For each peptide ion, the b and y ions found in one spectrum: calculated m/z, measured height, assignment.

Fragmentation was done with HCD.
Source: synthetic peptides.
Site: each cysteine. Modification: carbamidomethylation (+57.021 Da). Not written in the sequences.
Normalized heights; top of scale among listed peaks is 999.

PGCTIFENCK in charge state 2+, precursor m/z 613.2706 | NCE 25
(147.113, 218) = y1;(155.081, 289) = b2;(307.143, 167) = y2;
(315.112, 485) = b3;(416.160, 273) = b4;(421.186, 271) = y3;
(529.244, 352) = b5;(536.234, 218) = y8++;(550.229, 287) = y4;
(564.744, 43) = y9++;(676.312, 179) = b6;(697.297, 999) = y5;
(805.355, 124) = b7;(810.381, 361) = y6;(911.429, 524) = y7;
(1071.460, 289) = y8;(1128.481, 512) = y9

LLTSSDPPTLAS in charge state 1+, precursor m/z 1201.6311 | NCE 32
(227.175, 9) = b2;(328.223, 9) = b3;(488.271, 27) = y5;
(585.324, 999) = y6;(617.314, 32) = b6;(700.351, 36) = y7;
(714.367, 22) = b7;(787.383, 11) = y8;(811.420, 20) = b8;
(874.415, 14) = y9;(912.467, 67) = b9;(975.463, 14) = y10;
(1025.551, 138) = b10;(1096.589, 122) = b11

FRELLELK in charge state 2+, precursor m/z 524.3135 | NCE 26
(147.113, 272) = y1;(260.197, 668) = y2;(304.177, 16) = b2;
(389.239, 27) = y3;(394.719, 36) = b6++;(433.219, 22) = b3;
(450.779, 8) = y7++;(502.324, 25) = y4;(546.303, 27) = b4;
(615.408, 17) = y5;(659.388, 117) = b5;(744.450, 36) = y6;
(788.430, 999) = b6;(901.514, 417) = b7

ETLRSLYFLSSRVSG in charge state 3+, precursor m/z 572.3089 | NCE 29
(163.071, 38) = y2;(231.098, 10) = b2;(296.656, 27) = y6++;
(350.703, 19) = b6++;(353.198, 35) = y7++;(418.241, 91) = y4;
(426.732, 17) = y8++;(432.235, 32) = b7++;(500.283, 14) = b4;
(505.273, 176) = y5;(505.769, 34) = b8++;(587.315, 15) = b5;
(592.305, 999) = y6;(686.373, 12) = y12++;(700.399, 154) = b6;
(705.389, 445) = y7;(727.394, 64) = b12++;(742.915, 43) = y13++;
(776.928, 31) = b13++;(793.438, 21) = y14++;(820.444, 13) = b14++;
(852.457, 193) = y8;(863.462, 362) = b7;(1010.531, 308) = b8;
(1015.521, 31) = y9;(1123.615, 14) = b9

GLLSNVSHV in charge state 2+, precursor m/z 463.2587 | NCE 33
(118.086, 12) = y1;(171.113, 526) = b2;(255.145, 865) = y2;
(278.148, 3) = y5++;(284.197, 80) = b3;(321.664, 3) = y6++;
(342.177, 742) = y3;(371.229, 22) = b4;(378.206, 24) = y7++;
(404.719, 3) = b8++;(441.246, 196) = y4;(555.289, 309) = y5;
(642.321, 999) = y6;(755.405, 410) = y7

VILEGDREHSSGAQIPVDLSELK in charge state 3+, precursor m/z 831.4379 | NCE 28
(147.113, 102) = y1;(213.160, 291) = b2;(260.197, 86) = y2;
(326.244, 49) = b3;(450.755, 158) = y8++;(476.271, 49) = y4;
(507.298, 34) = y9++;(525.272, 88) = b9++;(568.788, 95) = b10++;
(589.356, 101) = y5;(612.304, 46) = b11++;(640.815, 98) = b12++;
(676.334, 212) = b13++;(704.383, 70) = y6;(740.363, 863) = b14++;
(796.905, 548) = b15++;(900.504, 999) = y8;(912.479, 218) = b8;
(933.489, 47) = y17++;(1013.588, 117) = y9;(1019.514, 96) = y19++;
(1049.537, 84) = b9;(1052.537, 54) = b20++;(1084.035, 74) = y20++;
(1117.058, 45) = b21++;(1140.577, 277) = y21++

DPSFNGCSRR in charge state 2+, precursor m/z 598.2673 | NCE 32
(175.119, 21) = y1;(213.087, 6) = b2;(300.119, 7) = b3;
(318.156, 2) = y5++;(375.177, 3) = y6++;(448.711, 7) = y7++;
(492.227, 21) = y8++;(540.754, 999) = y9++;(578.283, 2) = y4;
(635.304, 2) = y5;(749.347, 6) = y6;(896.416, 4) = y7;
(983.448, 3) = y8;(1021.416, 4) = b9

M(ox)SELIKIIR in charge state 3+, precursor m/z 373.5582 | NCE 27
(175.119, 205) = y1;(201.147, 97) = y3++;(235.075, 73) = b2;
(265.195, 280) = y4++;(288.203, 575) = y2;(321.737, 322) = y5++;
(364.117, 62) = b3;(378.279, 583) = y6++;(401.287, 999) = y3;
(442.800, 241) = y7++;(477.201, 40) = b4;(486.316, 549) = y8++;
(529.382, 894) = y4;(642.466, 368) = y5;(755.550, 87) = y6

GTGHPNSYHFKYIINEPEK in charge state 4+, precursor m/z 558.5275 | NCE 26
(147.113, 453) = y1;(159.076, 146) = b2;(216.098, 82) = b3;
(276.155, 99) = y2;(353.157, 234) = b4;(373.208, 638) = y3;
(473.254, 120) = y11+++;(476.207, 128) = b9++;(501.577, 282) = b13+++;
(502.251, 124) = y4;(539.272, 375) = b14+++;(613.789, 110) = b11++;
(616.294, 999) = y5;(620.301, 310) = b16+++;(626.984, 912) = y15+++;
(640.848, 108) = y10++;(652.651, 98) = b17+++;(672.671, 181) = y16+++;
(691.678, 651) = y17+++;(695.320, 152) = b12++;(695.666, 176) = b18+++;
(709.377, 261) = y11++;(729.378, 376) = y6;(751.862, 545) = b13++;
(814.348, 123) = b8;(834.425, 104) = y13++;(842.462, 89) = y7;
(929.947, 125) = b16++;(939.973, 134) = y15++

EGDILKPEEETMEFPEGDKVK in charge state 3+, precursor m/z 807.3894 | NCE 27
(147.113, 63) = y1;(187.071, 14) = b2;(246.181, 22) = y2;
(302.098, 97) = b3;(374.276, 50) = y3;(386.714, 360) = y7++;
(415.182, 83) = b4;(460.248, 197) = y8++;(489.303, 8) = y4;
(506.253, 13) = b9++;(524.769, 34) = y9++;(528.266, 112) = b5;
(546.325, 75) = y5;(570.775, 53) = b10++;(590.289, 60) = y10++;
(621.298, 169) = b11++;(640.813, 62) = y11++;(656.361, 56) = b6;
(675.367, 71) = y6;(686.819, 31) = b12++;(705.334, 23) = y12++;
(751.340, 105) = b13++;(769.856, 9) = y13++;(772.420, 999) = y7;
(873.401, 8) = b15++;(882.457, 23) = b8;(882.903, 164) = y15++;
(919.488, 308) = y8;(946.951, 100) = y16++;(1003.493, 67) = y17++;
(1011.499, 47) = b9;(1048.531, 193) = y9;(1060.035, 20) = y18++;
(1117.548, 12) = y19++;(1137.528, 29) = b20++;(1140.542, 85) = b10;
(1179.571, 72) = y10;(1241.590, 122) = b11;(1280.619, 22) = y11;
(1372.630, 38) = b12;(1409.662, 11) = y12;(1501.673, 78) = b13;
(1648.741, 38) = b14

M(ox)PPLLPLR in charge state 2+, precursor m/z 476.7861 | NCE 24
(175.119, 40) = y1;(245.095, 180) = b2;(288.203, 5) = y2;
(342.148, 20) = b3;(354.742, 769) = y6++;(385.256, 243) = y3;
(403.268, 255) = y7++;(455.232, 38) = b4;(498.340, 195) = y4;
(568.316, 54) = b5;(611.424, 127) = y5;(708.477, 999) = y6;
(778.453, 8) = b7;(805.529, 150) = y7

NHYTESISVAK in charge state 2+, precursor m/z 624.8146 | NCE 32
(147.113, 196) = y1;(218.150, 346) = y2;(252.109, 999) = b2;
(317.218, 88) = y3;(366.651, 8) = b6++;(404.250, 195) = y4;
(415.172, 250) = b3;(423.193, 7) = b7++;(466.709, 38) = b8++;
(516.220, 41) = b4;(517.334, 35) = y5;(567.793, 227) = y10++;
(604.366, 97) = y6;(645.263, 72) = b5;(732.295, 81) = b6;
(733.409, 81) = y7;(834.457, 368) = y8;(845.379, 36) = b7;
(932.411, 67) = b8;(997.520, 486) = y9;(1031.479, 11) = b9;
(1102.516, 22) = b10

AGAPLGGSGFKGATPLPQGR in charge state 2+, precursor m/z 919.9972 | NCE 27
(175.119, 28) = y1;(232.140, 21) = y2;(297.156, 35) = b4;
(410.240, 15) = b5;(457.252, 260) = y4;(467.261, 34) = b6;
(524.283, 26) = b7;(570.336, 20) = y5;(611.315, 38) = b8;
(658.359, 22) = y13++;(667.389, 249) = y6;(686.870, 63) = y14++;
(715.381, 155) = y15++;(768.436, 112) = y7;(815.405, 77) = b10;
(820.449, 999) = y17++;(839.473, 29) = y8;(855.968, 201) = y18++;
(884.479, 64) = y19++;(896.495, 277) = y9;(943.500, 69) = b11;
(1000.521, 21) = b12;(1024.590, 123) = y10;(1071.558, 100) = b13;
(1171.658, 39) = y11;(1172.606, 141) = b14;(1228.680, 82) = y12;
(1315.712, 45) = y13;(1372.733, 80) = y14;(1382.743, 115) = b16;
(1429.755, 124) = y15;(1542.839, 32) = y16;(1639.891, 16) = y17

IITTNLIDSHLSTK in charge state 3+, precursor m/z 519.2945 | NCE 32
(147.113, 109) = y1;(227.175, 468) = b2;(248.160, 87) = y2;
(293.171, 22) = y5++;(328.223, 49) = b3;(335.193, 220) = y3;
(336.687, 79) = y6++;(394.201, 50) = y7++;(448.277, 152) = y4;
(450.743, 91) = y8++;(507.285, 128) = y9++;(543.314, 101) = b5;
(564.306, 208) = y10++;(585.336, 102) = y5;(614.830, 192) = y11++;
(665.354, 566) = y12++;(672.367, 276) = y6;(721.896, 111) = y13++;
(787.394, 999) = y7;(900.479, 911) = y8;(1013.563, 331) = y9;
(1127.605, 330) = y10;(1228.653, 60) = y11